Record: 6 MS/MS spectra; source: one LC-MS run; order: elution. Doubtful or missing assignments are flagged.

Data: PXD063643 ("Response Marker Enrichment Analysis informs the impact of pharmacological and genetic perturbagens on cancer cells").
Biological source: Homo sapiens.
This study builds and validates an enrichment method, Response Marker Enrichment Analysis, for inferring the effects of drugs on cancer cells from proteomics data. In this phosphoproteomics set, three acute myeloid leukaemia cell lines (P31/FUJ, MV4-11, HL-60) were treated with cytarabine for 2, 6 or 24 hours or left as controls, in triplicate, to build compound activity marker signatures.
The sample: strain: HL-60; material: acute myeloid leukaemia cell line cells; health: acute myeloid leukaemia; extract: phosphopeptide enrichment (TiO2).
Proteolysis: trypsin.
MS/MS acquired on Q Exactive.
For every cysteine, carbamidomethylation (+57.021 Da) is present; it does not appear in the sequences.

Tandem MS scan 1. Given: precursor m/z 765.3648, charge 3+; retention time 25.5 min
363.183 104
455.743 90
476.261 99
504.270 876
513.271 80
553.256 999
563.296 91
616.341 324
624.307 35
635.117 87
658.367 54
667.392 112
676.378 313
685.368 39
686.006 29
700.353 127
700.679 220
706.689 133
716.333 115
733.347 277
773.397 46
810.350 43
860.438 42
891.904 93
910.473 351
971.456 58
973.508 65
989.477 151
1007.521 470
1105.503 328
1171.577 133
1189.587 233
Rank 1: SLPHQLPEASEPPQS[Phospho]PSEKR
Conf.: good, 90%
Alternative assignments: none found
Fragment ions: 553.256 y9++, 504.270 y9-H3PO4++, 1007.521 y9-H3PO4+, 910.473 y8-H3PO4+, 1105.503 y9+, 616.341 y5+, 676.378 b6+, 1189.587 b11+, 1171.577 b11-H2O+, 476.261 internal LPHQ, 563.296 b5+, 455.743 y8-H3PO4++, 973.508 b9+, 658.367 b6-H2O+, 685.368 y6-H3PO4+

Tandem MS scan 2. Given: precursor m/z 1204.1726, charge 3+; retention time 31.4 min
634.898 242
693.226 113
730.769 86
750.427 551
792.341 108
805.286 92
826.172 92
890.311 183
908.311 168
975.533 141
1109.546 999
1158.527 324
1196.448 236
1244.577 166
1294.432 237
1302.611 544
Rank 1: HS[Phospho]SVSDSQPCEPPSVGTEYSQGAS[Phospho]PQPQHQLK picked at isotope +1
Conf.: speculative, 15%
Alternative assignments: HSS[Phospho]VSDSQPCEPPSVGTEYSQGAS[Phospho]PQPQHQLK picked at isotope +1 (speculative, 15%); HSSVS[Phospho]DSQPCEPPSVGTEYSQGAS[Phospho]PQPQHQLK picked at isotope +1 (speculative, 10%)
The doubt is over which residue is modified.
Fragment ions under the best match: 1109.546 y21-H3PO4++, 750.427 y6+, 1302.611 y24-H3PO4++, 1158.527 y21++, 1294.432 b11+, 1196.448 b11-H3PO4+, 890.311 b8-H2O+, 908.311 b8+, 975.533 y8+, 693.226 b6+

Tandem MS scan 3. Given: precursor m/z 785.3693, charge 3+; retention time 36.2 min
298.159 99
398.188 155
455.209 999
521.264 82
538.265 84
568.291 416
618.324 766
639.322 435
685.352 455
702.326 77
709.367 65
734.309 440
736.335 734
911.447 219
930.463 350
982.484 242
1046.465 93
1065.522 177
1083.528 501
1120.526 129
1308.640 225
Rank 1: NKIEEAPEATPQPSQPGPSS[Phospho]PI
Conf.: fair, 70%
Alternative assignments: NKIEEAPEATPQPSQPGPS[Phospho]SPI (speculative, 15%)
The doubt is over which residue is modified.
Fragment ions under the best match: 1083.528 b10+, 685.352 b6+, 734.309 y7+, 982.484 b9+, 1308.640 b12+, 911.447 b8+, 1065.522 b10-H2O+, 1120.526 y21++, 538.265 internal PQPSQ

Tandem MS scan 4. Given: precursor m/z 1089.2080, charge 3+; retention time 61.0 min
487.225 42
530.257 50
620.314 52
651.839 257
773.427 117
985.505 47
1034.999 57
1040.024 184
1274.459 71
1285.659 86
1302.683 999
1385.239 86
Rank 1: not identified

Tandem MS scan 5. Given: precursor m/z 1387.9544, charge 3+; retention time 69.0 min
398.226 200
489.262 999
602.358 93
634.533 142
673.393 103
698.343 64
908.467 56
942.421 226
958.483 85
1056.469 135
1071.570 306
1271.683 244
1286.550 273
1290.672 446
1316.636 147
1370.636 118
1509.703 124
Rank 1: FHINWEDNTEKLEDAESS[Phospho]NPNLQSLLS[Phospho]TDALPSASK picked at isotope +1
Conf.: speculative, 25%
Alternative assignments: FHINWEDNTEKLEDAES[Phospho]SNPNLQSLLS[Phospho]TDALPSASK picked at isotope +1 (speculative, 25%); FHINWEDNTEKLEDAESS[Phospho]NPNLQSLLST[Phospho]DALPSASK picked at isotope +1 (speculative, 10%); FHINWEDNTEKLEDAES[Phospho]SNPNLQSLLST[Phospho]DALPSASK picked at isotope +1 (speculative, 10%)
The doubt is over which residue is modified.
Fragment ions under the best match: 489.262 y5+, 1071.570 y11-H3PO4+, 1286.550 b10+, 1271.683 y13-H3PO4+, 942.421 b7+, 398.226 b3+, 1056.469 b8+, 1509.703 b12-H2O+, 673.393 y7+, 602.358 y6+, 958.483 y10-H3PO4+, 698.343 b5+

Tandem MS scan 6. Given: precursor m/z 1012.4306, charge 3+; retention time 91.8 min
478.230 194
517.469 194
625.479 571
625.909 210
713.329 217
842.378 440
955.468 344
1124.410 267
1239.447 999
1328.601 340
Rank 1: ALGLQDS[Phospho]DDEDAAVDIDEQIESMFNSK
Conf.: tentative, 60%
Alternative assignments: none found
Fragment ions: 1239.447 b11+, 842.378 y7+, 955.468 y8+, 1124.410 b10+, 713.329 y6+, 478.230 y8++